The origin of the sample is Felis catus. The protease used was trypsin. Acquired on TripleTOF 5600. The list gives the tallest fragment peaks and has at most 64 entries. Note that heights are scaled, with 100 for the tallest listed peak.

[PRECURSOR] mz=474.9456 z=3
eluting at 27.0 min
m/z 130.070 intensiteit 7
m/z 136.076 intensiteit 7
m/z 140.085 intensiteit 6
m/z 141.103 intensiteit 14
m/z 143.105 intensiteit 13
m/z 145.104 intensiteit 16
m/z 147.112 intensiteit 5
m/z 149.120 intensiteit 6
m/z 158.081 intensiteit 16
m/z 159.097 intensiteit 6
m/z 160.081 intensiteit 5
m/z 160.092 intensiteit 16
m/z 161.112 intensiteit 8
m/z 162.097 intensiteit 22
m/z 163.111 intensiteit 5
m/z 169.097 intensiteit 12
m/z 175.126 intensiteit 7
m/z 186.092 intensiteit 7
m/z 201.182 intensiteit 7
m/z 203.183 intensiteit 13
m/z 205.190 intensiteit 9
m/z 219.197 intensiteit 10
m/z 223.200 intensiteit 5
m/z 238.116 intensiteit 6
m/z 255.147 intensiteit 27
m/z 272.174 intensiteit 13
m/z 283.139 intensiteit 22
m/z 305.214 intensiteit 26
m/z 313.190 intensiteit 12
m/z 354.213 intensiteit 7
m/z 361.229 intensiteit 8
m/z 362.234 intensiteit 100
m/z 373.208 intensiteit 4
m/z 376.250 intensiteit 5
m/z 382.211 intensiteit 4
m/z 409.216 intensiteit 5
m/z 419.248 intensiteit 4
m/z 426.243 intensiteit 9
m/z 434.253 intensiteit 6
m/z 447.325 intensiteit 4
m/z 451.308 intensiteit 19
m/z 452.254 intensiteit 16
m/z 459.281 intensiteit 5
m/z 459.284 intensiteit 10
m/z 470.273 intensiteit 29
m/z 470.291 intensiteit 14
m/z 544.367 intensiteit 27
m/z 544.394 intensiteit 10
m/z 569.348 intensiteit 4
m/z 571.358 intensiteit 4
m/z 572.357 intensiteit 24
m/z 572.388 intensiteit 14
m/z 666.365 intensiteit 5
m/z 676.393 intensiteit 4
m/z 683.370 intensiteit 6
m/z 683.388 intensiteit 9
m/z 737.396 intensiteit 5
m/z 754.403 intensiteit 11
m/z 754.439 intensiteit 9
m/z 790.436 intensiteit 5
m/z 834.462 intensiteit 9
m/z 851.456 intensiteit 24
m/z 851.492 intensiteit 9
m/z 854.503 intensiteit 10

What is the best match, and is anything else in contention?
[iTRAQ8plex]-GPLPANVPTPR
Est. probability: 0.99

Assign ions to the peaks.
362.234 is b1; 470.273 is y4; 255.147 is y2-NH3; 544.367 is a3; 305.214 is intact tag; 283.139 is internal PAN; 452.254 is y4-H2O; 272.174 is y2; 459.284 is b2; 854.503 is b6; 834.462 is y8-NH3; 683.388 is y6; 426.243 is y8(2+); 666.365 is y6-NH3; 737.396 is y7-NH3; 569.348 is y5; 382.211 is internal PANV

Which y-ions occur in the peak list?
y2, y4, y5, y6 and y8.

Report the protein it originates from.
RRM domain-containing protein (CSTF2, A0ABI7W4Z5), residues 358 to 368.

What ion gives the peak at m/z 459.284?
The signal at m/z 459.284 is annotated b2: the first 2 residues (GP), charge 1+.